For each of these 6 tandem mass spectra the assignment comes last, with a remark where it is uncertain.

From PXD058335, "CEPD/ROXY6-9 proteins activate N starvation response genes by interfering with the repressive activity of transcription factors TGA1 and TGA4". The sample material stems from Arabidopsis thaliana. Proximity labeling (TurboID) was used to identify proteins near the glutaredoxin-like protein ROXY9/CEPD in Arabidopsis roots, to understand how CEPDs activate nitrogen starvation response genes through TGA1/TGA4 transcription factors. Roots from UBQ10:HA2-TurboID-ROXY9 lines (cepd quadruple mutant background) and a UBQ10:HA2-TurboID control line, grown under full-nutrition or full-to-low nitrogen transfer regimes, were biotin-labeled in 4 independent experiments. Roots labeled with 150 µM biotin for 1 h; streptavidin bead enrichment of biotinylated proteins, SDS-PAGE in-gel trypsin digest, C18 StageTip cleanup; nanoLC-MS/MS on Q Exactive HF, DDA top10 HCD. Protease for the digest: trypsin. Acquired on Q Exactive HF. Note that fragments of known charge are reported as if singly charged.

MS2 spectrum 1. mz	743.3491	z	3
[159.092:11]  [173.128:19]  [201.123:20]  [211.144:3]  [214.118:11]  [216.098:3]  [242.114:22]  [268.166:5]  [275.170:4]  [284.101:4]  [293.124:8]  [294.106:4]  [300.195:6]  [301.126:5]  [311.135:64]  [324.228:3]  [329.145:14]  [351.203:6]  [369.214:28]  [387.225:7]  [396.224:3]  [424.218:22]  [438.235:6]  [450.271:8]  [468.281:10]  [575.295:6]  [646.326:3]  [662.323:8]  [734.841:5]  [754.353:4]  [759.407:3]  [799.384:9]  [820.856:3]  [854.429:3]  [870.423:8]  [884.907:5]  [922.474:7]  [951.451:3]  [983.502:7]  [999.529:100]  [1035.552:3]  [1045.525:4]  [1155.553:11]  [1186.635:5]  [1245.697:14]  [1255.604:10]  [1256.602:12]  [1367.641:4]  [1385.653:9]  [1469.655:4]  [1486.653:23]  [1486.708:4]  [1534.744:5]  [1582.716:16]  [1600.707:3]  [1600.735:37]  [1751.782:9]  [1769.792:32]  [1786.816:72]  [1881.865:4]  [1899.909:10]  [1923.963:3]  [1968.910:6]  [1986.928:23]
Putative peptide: [Formyl]-NVSIWNTETGDLAHSHYQK (85%)
Interpreted peaks: Imm-W 159.092, internal SI-CO 173.128, internal SI 201.123, a2 214.118, internal NT 216.098, b2 242.114, y2 275.170, b3-H2O 311.135, b3 329.145, b4-H2O 424.218, y3 438.235, y4 575.295, y5 662.323, y13-H2O(2+) 734.841, y6 799.384, y7 870.423, y15-H2O(2+) 884.907, y8 983.502, y10 1155.553, y11 1256.602, y12-H2O 1367.641, y12 1385.653, y13-NH3 1469.655, y14-H2O 1582.716, y14 1600.735, y15-NH3 1769.792, y15 1786.816, y16 1899.909, y17-H2O 1968.910, y17 1986.928

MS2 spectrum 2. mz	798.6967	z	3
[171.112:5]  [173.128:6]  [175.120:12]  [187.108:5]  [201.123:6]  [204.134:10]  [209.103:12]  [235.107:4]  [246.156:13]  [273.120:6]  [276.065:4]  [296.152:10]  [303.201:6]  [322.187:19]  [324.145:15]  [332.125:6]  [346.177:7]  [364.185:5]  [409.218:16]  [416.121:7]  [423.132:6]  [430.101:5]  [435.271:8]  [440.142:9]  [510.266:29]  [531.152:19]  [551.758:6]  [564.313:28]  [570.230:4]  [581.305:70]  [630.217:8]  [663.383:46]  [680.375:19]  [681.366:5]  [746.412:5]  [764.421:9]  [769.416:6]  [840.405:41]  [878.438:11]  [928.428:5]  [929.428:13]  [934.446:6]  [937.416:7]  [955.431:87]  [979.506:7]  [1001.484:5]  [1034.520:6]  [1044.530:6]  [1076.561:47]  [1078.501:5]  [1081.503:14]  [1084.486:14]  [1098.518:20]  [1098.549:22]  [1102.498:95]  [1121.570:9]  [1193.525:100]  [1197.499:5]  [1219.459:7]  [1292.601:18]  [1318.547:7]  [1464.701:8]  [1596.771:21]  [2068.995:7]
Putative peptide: AHILEVTN[Ammonia-loss]GC[Carbamidomethyl]DVFDC[Carbamidomethyl]VATYAR (75%)
Interpreted peaks: internal VA 171.112, internal VT-CO 173.128, y1 175.120, internal VT 201.123, b2 209.103, internal YA 235.107, y2 246.156, internal C[Carbamidomethyl]D 276.065, b3 322.187, y3 409.218, internal TN[Ammonia-loss]GC[Carbamidomethyl] 416.121, internal FDC[Carbamidomethyl] 423.132, internal N[Ammonia-loss]GC[Carbamidomethyl]D 430.101, b4 435.271, y4 510.266, y9(2+) 551.758, b5 564.313, y5 581.305, b6 663.383, y6 680.375, b7-H2O 746.412, y7 840.405, y8-H2O 937.416, y8 955.431, b10 1078.501, y9-H2O 1084.486, y9 1102.498, b11 1193.525, b12 1292.601

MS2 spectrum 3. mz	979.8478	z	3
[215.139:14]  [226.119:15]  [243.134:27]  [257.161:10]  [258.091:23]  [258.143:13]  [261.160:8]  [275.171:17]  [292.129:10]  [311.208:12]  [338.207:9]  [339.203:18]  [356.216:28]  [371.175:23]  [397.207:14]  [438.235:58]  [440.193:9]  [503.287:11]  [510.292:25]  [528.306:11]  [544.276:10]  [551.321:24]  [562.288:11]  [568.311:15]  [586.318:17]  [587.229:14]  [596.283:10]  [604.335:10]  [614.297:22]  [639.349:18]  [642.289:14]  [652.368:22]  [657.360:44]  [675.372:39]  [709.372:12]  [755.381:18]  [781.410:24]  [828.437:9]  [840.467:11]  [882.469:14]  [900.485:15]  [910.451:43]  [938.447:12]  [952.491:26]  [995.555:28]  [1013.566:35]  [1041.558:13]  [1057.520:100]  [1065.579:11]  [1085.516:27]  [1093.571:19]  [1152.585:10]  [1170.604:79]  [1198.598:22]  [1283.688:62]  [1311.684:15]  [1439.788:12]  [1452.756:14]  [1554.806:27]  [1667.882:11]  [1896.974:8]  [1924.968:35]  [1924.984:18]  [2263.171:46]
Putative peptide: ELLFTAPGALPC[Carbamidomethyl]LS[Formyl]GVILFEETLYQK (85%)
Interpreted peaks: a2 215.139, internal APG 226.119, b2 243.134, y2-H2O 257.161, internal PC[Carbamidomethyl] 258.091, y2-NH3 258.143, internal LF 261.160, y2 275.171, internal YQ 292.129, b3-H2O 338.207, internal PGAL 339.203, b3 356.216, internal LPC[Carbamidomethyl] 371.175, y3 438.235, b4 503.287, y4 551.321, b5-H2O 586.318, internal PGALPC[Carbamidomethyl] 596.283, b5 604.335, internal PC[Carbamidomethyl]LS[Formyl]GV 642.289, y5 652.368, b6-H2O 657.360, b6 675.372, y6 781.410, b9-H2O 882.469, b9 900.485, y7 910.451, b10-H2O 995.555, b10 1013.566, y8 1057.520, y9-H2O 1152.585, y9 1170.604, y10 1283.688, y12 1439.788, y13 1554.806, y14 1667.882, y16 1924.968, y20 2263.171

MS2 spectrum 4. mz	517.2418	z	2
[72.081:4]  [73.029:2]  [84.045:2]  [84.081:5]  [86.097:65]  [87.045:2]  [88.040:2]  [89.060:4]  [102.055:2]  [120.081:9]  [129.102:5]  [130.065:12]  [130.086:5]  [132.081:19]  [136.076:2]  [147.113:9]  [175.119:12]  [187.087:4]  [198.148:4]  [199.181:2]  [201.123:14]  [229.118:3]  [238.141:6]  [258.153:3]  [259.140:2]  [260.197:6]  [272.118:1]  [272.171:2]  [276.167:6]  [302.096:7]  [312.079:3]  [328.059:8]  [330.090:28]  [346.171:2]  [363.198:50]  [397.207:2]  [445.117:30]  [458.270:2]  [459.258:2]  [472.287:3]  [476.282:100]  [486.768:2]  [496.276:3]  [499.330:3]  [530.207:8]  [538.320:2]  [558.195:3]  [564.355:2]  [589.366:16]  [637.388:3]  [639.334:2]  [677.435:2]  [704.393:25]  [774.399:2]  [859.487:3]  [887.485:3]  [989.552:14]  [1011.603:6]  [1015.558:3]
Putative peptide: C[Pyro-carbamidomethyl]WDILSTR (75%)
Interpreted peaks: Imm-L/I 86.097, Imm-D 88.040, y1 175.119, internal LS 201.123, internal DI 229.118, y2-H2O 258.153, y2-NH3 259.140, y2 276.167, a2 302.096, b2-H2O 312.079, b2 330.090, y3-NH3 346.171, y3 363.198, b3 445.117, y4-H2O 458.270, y4-NH3 459.258, y4 476.282, a4 530.207, b4 558.195, y5 589.366, y6 704.393

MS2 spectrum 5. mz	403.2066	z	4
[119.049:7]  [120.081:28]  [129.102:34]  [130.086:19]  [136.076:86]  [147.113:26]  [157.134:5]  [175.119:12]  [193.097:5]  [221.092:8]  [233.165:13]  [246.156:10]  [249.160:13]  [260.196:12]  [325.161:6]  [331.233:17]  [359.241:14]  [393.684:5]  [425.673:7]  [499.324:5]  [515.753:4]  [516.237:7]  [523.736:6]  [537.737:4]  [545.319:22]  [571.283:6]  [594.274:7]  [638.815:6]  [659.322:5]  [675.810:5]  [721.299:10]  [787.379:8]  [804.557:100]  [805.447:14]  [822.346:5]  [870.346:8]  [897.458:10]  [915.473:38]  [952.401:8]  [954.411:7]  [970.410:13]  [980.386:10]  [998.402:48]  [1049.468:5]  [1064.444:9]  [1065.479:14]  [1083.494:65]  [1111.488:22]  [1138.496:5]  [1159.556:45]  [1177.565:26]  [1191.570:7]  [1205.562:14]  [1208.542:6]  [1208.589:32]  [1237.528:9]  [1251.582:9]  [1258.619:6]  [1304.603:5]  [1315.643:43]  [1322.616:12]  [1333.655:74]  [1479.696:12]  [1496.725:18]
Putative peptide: IYGVFDHQLPAALK + a calcium ion in place of two protons (+37.947 Da) (site open) (90%)
Interpreted peaks: Imm-F 120.081, y1-H2O 129.102, y1-NH3 130.086, Imm-Y 136.076, y1 147.113, internal YG-CO 193.097, internal YG 221.092, a2 249.160, y2 260.196, y3 331.233, y5 499.324, y9(2+) 515.753, y11(2+) 638.815, b12(2+) 675.810, b7 870.346, a8 970.410, b8-H2O 980.386, b8 998.402, a9 1083.494, b9 1111.488, y10-H2O 1159.556, y10 1177.565, b10 1208.542, y11-H2O 1258.619, y12-H2O 1315.643, y12 1333.655, y13-NH3 1479.696, y13 1496.725

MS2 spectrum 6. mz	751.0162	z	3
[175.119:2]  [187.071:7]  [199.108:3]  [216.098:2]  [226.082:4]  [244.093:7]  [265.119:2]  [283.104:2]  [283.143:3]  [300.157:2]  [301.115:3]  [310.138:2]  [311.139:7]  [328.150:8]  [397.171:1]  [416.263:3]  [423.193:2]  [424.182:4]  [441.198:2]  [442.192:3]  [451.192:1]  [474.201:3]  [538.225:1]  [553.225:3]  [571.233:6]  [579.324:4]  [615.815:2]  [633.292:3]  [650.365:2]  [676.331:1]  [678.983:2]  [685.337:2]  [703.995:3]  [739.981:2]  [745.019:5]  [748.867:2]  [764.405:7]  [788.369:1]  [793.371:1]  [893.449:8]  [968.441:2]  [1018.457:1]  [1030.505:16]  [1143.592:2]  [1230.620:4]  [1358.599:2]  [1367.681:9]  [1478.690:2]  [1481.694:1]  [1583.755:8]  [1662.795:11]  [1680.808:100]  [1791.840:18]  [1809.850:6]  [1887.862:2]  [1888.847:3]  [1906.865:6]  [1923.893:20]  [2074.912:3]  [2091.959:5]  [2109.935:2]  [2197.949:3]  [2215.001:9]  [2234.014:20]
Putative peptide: [Formyl]-IGENEPSEHSIHENAYGLAR (85%)
Interpreted peaks: y1 175.119, internal GE 187.071, b2 199.108, internal EN-CO 216.098, internal EN-H2O 226.082, internal EN 244.093, internal GEN-H2O 283.104, a3 300.157, internal GEN 301.115, b3-H2O 310.138, b3 328.150, y4 416.263, b4-H2O 424.182, b4 442.192, internal PSEH 451.192, internal PSEHS 538.225, b5-H2O 553.225, b5 571.233, y5 579.324, y11(2+) 615.815, y6 650.365, y19(3+) 703.995, precursor-H2O(3+) 745.019, y13(2+) 748.867, y7 764.405, y8 893.449, y18-NH3(2+) 1018.457, y9 1030.505, y10 1143.592, y11 1230.620, b12 1358.599, y12 1367.681, y14 1583.755, y15-H2O 1662.795, y15 1680.808, y16-H2O 1791.840, y16 1809.850, y17-NH3 1906.865, y17 1923.893, y19-H2O 2091.959